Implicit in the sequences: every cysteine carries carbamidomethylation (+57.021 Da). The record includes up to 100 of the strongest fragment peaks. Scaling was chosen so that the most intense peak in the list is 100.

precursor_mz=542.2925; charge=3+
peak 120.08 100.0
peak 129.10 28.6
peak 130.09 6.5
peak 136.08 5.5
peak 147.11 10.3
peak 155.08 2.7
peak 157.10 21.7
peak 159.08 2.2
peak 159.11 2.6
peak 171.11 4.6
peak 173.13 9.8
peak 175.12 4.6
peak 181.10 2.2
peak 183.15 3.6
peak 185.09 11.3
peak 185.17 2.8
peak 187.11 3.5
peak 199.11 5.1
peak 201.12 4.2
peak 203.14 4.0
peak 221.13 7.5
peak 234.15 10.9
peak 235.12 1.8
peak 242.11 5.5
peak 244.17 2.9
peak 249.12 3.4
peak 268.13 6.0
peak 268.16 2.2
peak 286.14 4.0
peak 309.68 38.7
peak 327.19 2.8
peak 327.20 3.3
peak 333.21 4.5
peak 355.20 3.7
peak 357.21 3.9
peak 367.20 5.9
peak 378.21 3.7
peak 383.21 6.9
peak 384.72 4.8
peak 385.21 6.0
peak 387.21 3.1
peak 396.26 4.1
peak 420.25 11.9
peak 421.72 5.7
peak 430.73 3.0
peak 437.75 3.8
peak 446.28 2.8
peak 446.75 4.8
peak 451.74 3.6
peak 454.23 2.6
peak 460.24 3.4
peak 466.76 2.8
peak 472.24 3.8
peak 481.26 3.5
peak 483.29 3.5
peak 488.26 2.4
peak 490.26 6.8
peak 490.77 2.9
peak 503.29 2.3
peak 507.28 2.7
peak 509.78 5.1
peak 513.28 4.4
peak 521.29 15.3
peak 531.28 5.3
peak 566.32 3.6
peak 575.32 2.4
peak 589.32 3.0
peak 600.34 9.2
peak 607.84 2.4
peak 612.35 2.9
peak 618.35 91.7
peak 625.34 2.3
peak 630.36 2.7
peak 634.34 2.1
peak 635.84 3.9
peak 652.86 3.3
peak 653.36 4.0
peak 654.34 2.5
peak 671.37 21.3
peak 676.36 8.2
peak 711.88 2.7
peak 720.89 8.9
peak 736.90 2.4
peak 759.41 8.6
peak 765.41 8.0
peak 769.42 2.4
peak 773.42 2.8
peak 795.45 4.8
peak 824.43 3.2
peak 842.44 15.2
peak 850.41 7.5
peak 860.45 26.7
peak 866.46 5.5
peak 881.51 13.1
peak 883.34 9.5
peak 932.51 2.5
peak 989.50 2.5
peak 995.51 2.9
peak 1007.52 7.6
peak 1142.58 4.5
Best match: SPGLKFETFPTSVSK, 99%
PTMs: none | Calculated monoisotopic mass: 1623.8508 Da | Error: +3.0 ppm | Bonds covered: 14 of 14 | Measured neutral mass: 1623.856 Da
Fragment ions: 147.11: y1 +K; 234.15: y2 +S; 333.21: y3 +V; 420.25: y4 +S; 521.29: y5 +T; 618.35: y6 +P; 309.68: y6^2; 765.41: y7 +F; 383.21: y7^2; 866.46: y8 +T; 995.51: y9 +E; 1142.58: y10 +F; 635.84: y11^2 +K; 720.89: y13^2 +GL; 769.42: y14^2 +P; 513.28: y14^3; 185.09: b2 +SP; 242.11: b3 +G; 355.20: b4 +L; 483.29: b5 +K; 630.36: b6 +F; 759.41: b7 +E; 860.45: b8 +T; 430.73: b8^2; 1007.52: b9 +F; 129.10: y1-H2O; 130.09: y1-NH3; 503.29: y5-H2O; 600.34: y6-H2O; 711.88: y13-H2O^2; 612.35: b6-H2O; 842.44: b8-H2O; 421.72: b8-H2O^2; 989.50: b9-H2O; 157.10: a2; 327.20: a4; 155.08: int. PG; 159.11: int. SV-CO; 171.11: int. GL; 181.10: int. PT-H2O; 187.11: int. SV; 199.11: int. PT; 221.13: int. TF-CO; 249.12: int. TF; 268.13: int. PTS-H2O; 268.16: int. PGL; 286.14: int. PTS; 385.21: int. PTSV; 396.26: int. PGLK; 446.28: int. GLKF; 472.24: int. PTSVS; 120.08: immonium F

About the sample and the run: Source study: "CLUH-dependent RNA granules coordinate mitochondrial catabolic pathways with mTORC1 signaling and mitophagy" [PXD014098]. The sample was taken from Mus musculus. Proteins were digested with trypsin. Setup: Q Exactive, HCD.